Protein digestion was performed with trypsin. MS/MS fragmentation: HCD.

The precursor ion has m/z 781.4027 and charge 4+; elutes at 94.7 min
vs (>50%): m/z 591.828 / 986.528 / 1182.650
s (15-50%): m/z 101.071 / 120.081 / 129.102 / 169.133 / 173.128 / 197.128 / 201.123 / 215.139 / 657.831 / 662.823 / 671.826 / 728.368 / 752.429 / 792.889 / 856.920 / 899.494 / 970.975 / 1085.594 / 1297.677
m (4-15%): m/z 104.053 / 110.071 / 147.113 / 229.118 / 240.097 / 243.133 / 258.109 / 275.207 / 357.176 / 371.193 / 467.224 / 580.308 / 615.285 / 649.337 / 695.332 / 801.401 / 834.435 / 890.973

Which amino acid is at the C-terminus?
Residue: lysine (K).

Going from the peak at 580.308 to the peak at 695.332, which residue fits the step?
Observed 115.024, residue mass 115.027, matched to aspartate (D).

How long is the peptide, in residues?
Peptide length = 27 residues.

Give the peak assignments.
147.113: y1
275.207: y2
752.429: y6
899.494: y7
986.528: y8
1085.594: y9
1182.650: y10
591.828: y10^2
1297.677: y11
649.337: y11^2
834.435: y14^2
890.973: y15^2
201.123: b2
467.224: b4
580.308: b5
695.332: b6
615.285: b11^2
671.826: b12^2
728.368: b13^2
792.889: b14^2
856.920: b15^2
970.975: b17^2
129.102: y1-H2O
662.823: b12-H2O^2
173.128: a2
169.133: int. PV-CO
197.128: int. PV
215.139: int. IE-CO
229.118: int. LD
240.097: int. EQ-H2O
243.133: int. IE
258.109: int. EQ
357.176: int. QLD
371.193: int. IEQ
101.071: immonium Q
104.053: immonium M
110.071: immonium H
120.081: immonium F

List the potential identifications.
SIEHLDKMGMSIIEQLDPVSFSNYLKK
Match probability: 99%
Next best: none close

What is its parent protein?
Protein MEMO1 (MEMO1, Q9Y316), residues 212 to 238.

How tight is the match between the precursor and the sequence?
Against the calculated m/z of 781.4030, the error is -0.4 ppm.

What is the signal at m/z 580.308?
m/z 580.308 = b5; the first 5 residues (SIEHL), charge 1+.